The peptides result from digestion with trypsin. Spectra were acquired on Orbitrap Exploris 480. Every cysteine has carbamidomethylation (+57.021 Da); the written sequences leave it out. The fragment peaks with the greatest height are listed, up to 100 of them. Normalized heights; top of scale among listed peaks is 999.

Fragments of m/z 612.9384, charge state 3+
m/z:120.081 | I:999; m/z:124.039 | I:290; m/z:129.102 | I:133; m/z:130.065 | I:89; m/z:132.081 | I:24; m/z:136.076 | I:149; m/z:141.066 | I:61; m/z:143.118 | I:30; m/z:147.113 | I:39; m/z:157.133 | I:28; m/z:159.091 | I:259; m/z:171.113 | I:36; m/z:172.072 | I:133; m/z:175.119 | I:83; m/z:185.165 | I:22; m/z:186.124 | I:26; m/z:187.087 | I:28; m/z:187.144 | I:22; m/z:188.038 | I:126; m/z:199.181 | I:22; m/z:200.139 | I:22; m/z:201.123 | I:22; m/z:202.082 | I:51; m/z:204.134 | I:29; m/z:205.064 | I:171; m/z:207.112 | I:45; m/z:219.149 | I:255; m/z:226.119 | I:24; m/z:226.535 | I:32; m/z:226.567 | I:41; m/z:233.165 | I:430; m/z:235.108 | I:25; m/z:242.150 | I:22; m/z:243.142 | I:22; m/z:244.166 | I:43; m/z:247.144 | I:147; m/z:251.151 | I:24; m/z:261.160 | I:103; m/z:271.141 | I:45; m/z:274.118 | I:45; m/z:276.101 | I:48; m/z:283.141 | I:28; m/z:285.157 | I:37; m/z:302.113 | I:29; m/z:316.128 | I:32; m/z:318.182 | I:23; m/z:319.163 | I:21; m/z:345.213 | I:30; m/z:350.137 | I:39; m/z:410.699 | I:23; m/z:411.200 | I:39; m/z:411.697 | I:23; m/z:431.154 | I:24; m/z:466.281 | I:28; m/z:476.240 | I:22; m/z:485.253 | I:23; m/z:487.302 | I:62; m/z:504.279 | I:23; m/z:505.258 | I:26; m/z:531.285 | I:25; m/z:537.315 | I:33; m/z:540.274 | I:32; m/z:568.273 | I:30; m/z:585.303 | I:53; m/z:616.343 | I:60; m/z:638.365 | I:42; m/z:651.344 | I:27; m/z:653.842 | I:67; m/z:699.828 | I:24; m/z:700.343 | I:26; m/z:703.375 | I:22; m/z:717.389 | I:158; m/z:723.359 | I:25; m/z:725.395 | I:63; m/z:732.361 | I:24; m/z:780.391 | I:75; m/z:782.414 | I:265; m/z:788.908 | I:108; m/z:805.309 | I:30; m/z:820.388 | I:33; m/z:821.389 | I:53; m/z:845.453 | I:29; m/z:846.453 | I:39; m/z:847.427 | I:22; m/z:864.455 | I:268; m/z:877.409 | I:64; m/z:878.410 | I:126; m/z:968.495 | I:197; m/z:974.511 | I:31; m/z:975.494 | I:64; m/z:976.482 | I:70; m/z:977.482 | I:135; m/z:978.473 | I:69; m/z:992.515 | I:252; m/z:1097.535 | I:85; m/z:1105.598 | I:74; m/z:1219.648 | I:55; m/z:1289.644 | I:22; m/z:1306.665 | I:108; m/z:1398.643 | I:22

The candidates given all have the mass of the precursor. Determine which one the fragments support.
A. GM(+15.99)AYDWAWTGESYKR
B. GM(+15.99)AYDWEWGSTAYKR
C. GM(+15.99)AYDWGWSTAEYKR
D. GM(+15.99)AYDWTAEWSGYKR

It is B, GM(+15.99)AYDWEWGSTAYKR. Number of matched b and y ions: 7 for A, 12 for B, 7 for C and 7 for D.

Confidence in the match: secure, 99%
Assigned peaks:
mz,ion
136.08,immonium Y
141.07,b2-CH4SO
159.09,immonium W
175.12,y1
205.06,b2
276.10,b3
466.28,y3
476.24,y8-NH3++
537.32,y4
540.27,y9-H2O++
638.37,y5
699.83,y11++
725.40,y6
782.41,y7
968.50,y8
1097.54,y9
1398.64,y11